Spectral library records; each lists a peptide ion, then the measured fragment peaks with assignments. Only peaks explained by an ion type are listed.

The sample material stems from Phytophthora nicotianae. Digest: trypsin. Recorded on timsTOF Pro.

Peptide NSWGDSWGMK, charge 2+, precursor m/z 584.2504
picco 1053.4540: 14 y9; picco 1035.4440: 2 y9-H2O; picco 1003.3920: 2 b9-H2O; picco 966.4190: 60 y8; picco 949.3880: 11 y8-NH3
picco 873.3090: 1 b8-NH3; picco 780.3370: 100 y7; picco 762.3370: 2 y7-H2O; picco 723.3180: 8 y6; picco 608.2830: 8 y5
picco 575.2460: 8 precursor-H2O(2+); picco 521.2590: 3 y4; picco 370.1540: 3 b3-H2O; picco 335.1800: 1 y3
P(correct): 0.99

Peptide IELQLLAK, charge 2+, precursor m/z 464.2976
picco 814.5050: 98 y7; picco 796.4980: 14 y7-H2O; picco 710.4400: 1 b6; picco 685.4620: 100 y6; picco 597.3660: 5 b5
picco 579.3520: 1 b5-H2O; picco 572.3800: 23 y5; picco 555.3550: 12 y5-NH3; picco 484.2800: 7 b4; picco 468.3220: 4 int(LQLL)
picco 467.2520: 1 b4-NH3; picco 466.2650: 3 b4-H2O; picco 444.3200: 9 y4; picco 371.1960: 7 int(ELQ); picco 355.2340: 5 int(LQL)
picco 353.1830: 2 int(ELQ-H2O); picco 338.2100: 1 b3-H2O; picco 331.2360: 8 y3; picco 242.1500: 2 int(LQ); picco 215.1420: 3 a2
P(correct): 0.99

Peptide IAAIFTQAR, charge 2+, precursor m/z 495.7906
picco 877.4910: 77 y8; picco 860.4650: 2 y8-NH3; picco 859.4760: 1 y8-H2O; picco 806.4550: 98 y7; picco 735.4220: 39 y6
picco 622.3330: 100 y5; picco 604.3260: 1 y5-H2O; picco 475.2660: 20 y4; picco 374.2180: 1 y3; picco 256.1660: 4 b3
P(correct): 0.99

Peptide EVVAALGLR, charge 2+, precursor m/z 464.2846
picco 798.5250: 3 y8; picco 699.4540: 100 y7; picco 600.3860: 87 y6; picco 583.3580: 1 y6-NH3; picco 529.3480: 34 y5
picco 458.3110: 22 y4; picco 452.2510: 2 b5-H2O; picco 381.2190: 8 b4-H2O; picco 345.2270: 7 y3; picco 229.1200: 1 b2
P(correct): 0.99